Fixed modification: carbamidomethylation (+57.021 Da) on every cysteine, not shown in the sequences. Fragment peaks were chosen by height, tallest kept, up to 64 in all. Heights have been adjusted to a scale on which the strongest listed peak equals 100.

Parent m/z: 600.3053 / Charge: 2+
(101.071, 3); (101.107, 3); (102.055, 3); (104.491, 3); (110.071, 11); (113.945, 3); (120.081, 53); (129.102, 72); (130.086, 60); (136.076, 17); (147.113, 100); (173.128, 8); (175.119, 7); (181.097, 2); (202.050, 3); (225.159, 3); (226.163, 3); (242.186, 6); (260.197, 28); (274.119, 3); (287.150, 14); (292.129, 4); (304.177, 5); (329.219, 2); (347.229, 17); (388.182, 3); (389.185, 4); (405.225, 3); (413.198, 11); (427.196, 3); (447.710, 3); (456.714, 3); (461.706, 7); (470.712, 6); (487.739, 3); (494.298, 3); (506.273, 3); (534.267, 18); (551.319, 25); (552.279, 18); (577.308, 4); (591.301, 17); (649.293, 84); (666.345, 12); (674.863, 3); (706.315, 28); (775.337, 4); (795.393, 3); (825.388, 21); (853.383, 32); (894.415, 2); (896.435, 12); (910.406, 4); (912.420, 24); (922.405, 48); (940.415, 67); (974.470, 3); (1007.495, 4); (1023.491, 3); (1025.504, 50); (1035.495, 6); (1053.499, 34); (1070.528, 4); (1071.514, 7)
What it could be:
1. FRTEDGFSLK (99%)
Elemental formula: C54H82N14O17
Theoretical neutral mass: 1198.5982 Da
Share of listed intensity explained: 86%
Precursor neutral mass: 1198.596 Da
Order not shown by the fragments: F1-R2
Interpreted peaks: immonium K (101.107) | immonium E (102.055) | immonium F (120.081) | y1-H2O+ (129.102) | y1-NH3+ (130.086) | y1+ (147.113) | y2-H2O+ (242.186) | y2+ (260.197) | internal GFS-H2O (274.119) | b2-NH3+ (287.150) | internal GFS (292.129) | b2+ (304.177) | y3-H2O+ (329.219) | y3+ (347.229) | b3+ (405.225) | b7++ (427.196) | b8-H2O++ (461.706) | b8++ (470.712) | y4+ (494.298) | a4+ (506.273) | b4+ (534.267) | y5+ (551.319) | precursor-H2O++ (591.301) | b5+ (649.293) | y6+ (666.345) | b6+ (706.315) | y7+ (795.393) | a7+ (825.388) | b7+ (853.383) | y8+ (896.435) | a8+ (912.420) | b8-H2O+ (922.405) | b8+ (940.415) | a9+ (1025.504) | b9-H2O+ (1035.495) | b9+ (1053.499)

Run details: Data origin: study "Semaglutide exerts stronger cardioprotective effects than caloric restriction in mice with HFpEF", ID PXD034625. The analysed material came from Mus musculus. Conditions of this sample: material: blood plasma. Digestion was done with trypsin. Method used for fragmentation: HCD.